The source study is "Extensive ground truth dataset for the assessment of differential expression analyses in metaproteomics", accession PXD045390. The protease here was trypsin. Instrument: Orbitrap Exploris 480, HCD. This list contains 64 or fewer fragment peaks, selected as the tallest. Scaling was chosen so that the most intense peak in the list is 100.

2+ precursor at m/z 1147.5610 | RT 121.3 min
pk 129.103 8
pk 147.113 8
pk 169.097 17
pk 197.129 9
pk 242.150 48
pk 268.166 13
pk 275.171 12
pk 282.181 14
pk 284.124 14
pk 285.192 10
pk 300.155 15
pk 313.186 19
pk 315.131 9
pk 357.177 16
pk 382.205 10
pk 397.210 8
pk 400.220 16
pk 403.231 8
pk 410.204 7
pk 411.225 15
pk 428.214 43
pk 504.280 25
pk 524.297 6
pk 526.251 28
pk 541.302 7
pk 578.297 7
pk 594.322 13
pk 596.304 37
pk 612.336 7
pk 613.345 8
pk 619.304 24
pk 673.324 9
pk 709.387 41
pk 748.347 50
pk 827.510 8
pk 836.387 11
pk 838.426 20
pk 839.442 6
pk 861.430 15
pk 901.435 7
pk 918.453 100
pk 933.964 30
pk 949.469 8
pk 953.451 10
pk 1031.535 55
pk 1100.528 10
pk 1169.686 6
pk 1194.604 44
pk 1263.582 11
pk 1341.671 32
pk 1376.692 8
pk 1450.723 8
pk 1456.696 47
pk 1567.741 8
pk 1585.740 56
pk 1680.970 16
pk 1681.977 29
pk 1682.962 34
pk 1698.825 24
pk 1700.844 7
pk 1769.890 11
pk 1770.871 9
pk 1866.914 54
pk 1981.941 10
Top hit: AGLADPALEDFYLGIEDTQQK
Assignment confidence: 99%
Bond coverage: 17 of 20 | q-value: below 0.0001 | Neutral mass: 2293.107 Da | Stretches of unproven order: A1-L3, P6-A7
Peak identities:
y1-H2O: 129.103
y1: 147.113
internal-PA: 169.097
b3: 242.150
y2: 275.171
internal-PAL: 282.181
internal-ADP: 284.124
a4: 285.192
internal-LAD: 300.155
b4: 313.186
internal-GLAD: 357.177
internal-LADP: 397.210
a5: 400.220
y3: 403.231
b5-H2O: 410.204
internal-PALE: 411.225
b5: 428.214
y4: 504.280
internal-PALED: 526.251
b7-H2O: 578.297
b7: 596.304
y5: 619.304
internal-PALEDF: 673.324
b8: 709.387
y6: 748.347
b9: 838.426
y7: 861.430
y8-NH3: 901.435
y8: 918.453
y16++: 933.964
b10: 953.451
y9: 1031.535
b11: 1100.528
y10: 1194.604
b12: 1263.582
y11: 1341.671
y12: 1456.696
y13-H2O: 1567.741
y13: 1585.740
y14: 1698.825
y16: 1866.914
y17: 1981.941